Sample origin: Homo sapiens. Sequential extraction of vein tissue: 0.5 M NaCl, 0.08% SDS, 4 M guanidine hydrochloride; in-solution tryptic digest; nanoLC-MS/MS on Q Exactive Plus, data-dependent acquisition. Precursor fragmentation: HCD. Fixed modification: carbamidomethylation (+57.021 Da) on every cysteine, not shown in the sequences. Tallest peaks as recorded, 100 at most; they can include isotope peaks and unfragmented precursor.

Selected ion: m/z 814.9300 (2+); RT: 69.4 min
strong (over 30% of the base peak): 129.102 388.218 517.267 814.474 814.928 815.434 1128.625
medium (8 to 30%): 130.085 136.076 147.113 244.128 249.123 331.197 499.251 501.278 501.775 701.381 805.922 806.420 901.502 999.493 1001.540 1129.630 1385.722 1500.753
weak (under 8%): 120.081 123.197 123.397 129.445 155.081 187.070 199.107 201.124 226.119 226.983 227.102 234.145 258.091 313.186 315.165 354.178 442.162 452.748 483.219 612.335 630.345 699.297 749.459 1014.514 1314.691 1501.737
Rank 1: KDAGEGGLSLAIEGPSK
Match probability: 99%
Lower-ranked matches: -
Mods: none
Protein's organism: Homo sapiens
Precursor neutral mass: 1627.845 Da
Stretches of unproven order: G4-E5, G6-L8, S9-L10, I12-E13
Peak identities:
m/z 129.102: y1-H2O
m/z 130.085: y1-NH3
m/z 147.113: y1
m/z 155.081: internal GP
m/z 187.070: internal DA
m/z 201.124: internal LS
m/z 226.119: b2-H2O
m/z 227.102: b2-NH3
m/z 234.145: y2
m/z 244.128: b2
m/z 313.186: y3-H2O
m/z 315.165: b3
m/z 331.197: y3
m/z 354.178: b4-H2O
m/z 388.218: y4
m/z 483.219: b5-H2O
m/z 499.251: y5-H2O
m/z 612.335: y6-H2O
m/z 630.345: y6
m/z 701.381: y7
m/z 805.922: precursor-H2O 2+
m/z 806.420: precursor-H2O 2+ isotope
m/z 814.928: precursor 2+
m/z 815.434: precursor 2+ isotope
m/z 901.502: y9
m/z 1128.625: y12
m/z 1129.630: y12 isotope
m/z 1314.691: y14
m/z 1385.722: y15
m/z 1500.753: y16